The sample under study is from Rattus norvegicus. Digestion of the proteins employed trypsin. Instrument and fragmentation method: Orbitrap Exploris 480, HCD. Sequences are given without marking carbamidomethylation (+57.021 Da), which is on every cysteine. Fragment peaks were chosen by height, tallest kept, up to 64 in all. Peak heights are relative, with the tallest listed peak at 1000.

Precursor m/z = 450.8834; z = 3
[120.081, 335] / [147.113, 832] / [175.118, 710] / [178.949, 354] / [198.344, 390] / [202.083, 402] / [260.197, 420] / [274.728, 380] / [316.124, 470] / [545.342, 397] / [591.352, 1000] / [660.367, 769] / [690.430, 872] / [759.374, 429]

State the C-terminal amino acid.
That is lysine (K).

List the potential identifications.
  SNNVEM[Oxidation]DWVLK | 0.99

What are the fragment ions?
147.113 is y1 | 202.083 is b2 | 260.197 is y2 | 316.124 is b3 | 545.342 is y4 | 660.367 is y5

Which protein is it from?
Heterogeneous nuclear ribonucleoprotein H (Hnrnph1, Q8VHV7), residues 88 to 98 (shared; other genes: 1).